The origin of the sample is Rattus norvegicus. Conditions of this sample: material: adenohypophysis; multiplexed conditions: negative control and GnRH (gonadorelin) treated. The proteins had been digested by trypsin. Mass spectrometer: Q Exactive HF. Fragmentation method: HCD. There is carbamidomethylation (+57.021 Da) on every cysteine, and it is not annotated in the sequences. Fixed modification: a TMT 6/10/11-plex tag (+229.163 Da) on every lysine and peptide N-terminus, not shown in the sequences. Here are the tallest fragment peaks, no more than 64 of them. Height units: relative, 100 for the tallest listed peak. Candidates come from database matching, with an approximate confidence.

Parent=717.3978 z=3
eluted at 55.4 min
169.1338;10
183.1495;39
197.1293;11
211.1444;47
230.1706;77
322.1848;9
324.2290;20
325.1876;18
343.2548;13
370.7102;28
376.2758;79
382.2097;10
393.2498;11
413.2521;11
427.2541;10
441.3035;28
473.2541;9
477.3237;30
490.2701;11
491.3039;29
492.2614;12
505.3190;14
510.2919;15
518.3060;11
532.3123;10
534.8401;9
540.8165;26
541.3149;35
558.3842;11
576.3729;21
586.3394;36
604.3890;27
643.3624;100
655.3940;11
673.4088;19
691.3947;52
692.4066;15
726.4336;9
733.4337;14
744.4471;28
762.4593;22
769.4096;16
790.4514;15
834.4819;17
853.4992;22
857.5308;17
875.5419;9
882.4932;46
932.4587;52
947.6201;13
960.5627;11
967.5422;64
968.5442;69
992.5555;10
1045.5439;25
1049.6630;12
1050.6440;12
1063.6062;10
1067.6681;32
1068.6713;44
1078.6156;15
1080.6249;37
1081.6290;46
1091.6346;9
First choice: DFPLN(deam)DLLSATELDK (prob. 95%)
Monoisotopic mass: 2149.1560 Da; Error: +7.2 ppm; Bonds covered: 9 of 14; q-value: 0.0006; Measured neutral mass: 2149.172 Da; Order taken from the database: D1-F2, P3-D6, S9-A10
Peak assignments: y1 at 376.2758, whole tag at 230.1706, b6 at 932.4587, y2 at 491.3039, y3 at 604.3890, b7 at 1045.5439, y5 at 834.4819, y4 at 733.4337, b2 at 492.2614, y7 at 992.5555